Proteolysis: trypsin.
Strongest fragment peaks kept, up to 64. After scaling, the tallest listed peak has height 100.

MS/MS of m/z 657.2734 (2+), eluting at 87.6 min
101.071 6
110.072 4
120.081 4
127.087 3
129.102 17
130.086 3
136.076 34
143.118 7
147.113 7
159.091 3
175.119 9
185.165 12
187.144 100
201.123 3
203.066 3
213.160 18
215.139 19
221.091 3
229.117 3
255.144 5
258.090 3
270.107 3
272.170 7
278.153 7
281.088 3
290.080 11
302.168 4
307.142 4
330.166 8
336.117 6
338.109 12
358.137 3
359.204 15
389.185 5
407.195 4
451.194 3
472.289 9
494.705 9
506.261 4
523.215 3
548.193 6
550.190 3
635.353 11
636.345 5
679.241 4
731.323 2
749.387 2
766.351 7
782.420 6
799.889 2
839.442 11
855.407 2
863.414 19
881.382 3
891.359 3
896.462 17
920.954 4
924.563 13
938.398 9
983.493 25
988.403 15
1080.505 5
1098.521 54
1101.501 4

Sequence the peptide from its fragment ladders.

With m/z 657.2734 and charge 2+, the precursor has a neutral mass of 1312.532 Da.

y fragments, read from the C-terminus, starting with one water and one proton (19.018):
y1 147.113: +128.095 = K
y2 278.153: +131.040 = M
y3 407.195: +129.042 = E
y4 506.261: +99.066 = V
y6 766.351: +260.090 = perhaps E + M (order unknown)
y7 881.382: +115.031 = D
y8 938.398: +57.016 = G
From the end of the y ladder to the whole peptide (MH+): 375.14 = a gap, left open

b series, read from the N-terminus, starting from a proton (1.007):
b? 548.193: +547.186 = a gap, left open
b? 679.241: +131.048 = M

The complement of y 506.261 lies 129.04 from b 679.241: E

Result: {375.14}GDMEVEMK, incomplete where a mass is shown.

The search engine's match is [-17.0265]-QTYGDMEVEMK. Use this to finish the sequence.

- [-17.0265]-QTY: calculated 375.143, observed 375.14
Peptide mass: 1312.532 Da (calculated).

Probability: 0.99
Interpreted peaks: 101.071: imm. Q; 129.102: y1-H2O; 130.086: y1-NH3; 136.076: imm. Y; 147.113: y1; 278.153: y2; 358.137: b3-H2O; 389.185: y3-H2O; 407.195: y3; 506.261: y4; 548.193: b5; 679.241: b6; 766.351: y6; 881.382: y7; 938.398: y8
Likely interfering peptide: TLDSGGFYISPR (2+), giving 175.119: y1; 215.139: b2; 272.170: y2; 330.166: b3; 359.204: y3; 472.289: y4; 635.353: y5; 782.420: y6; 839.442: y7; 896.462: y8; 983.493: y9; 1098.521: y10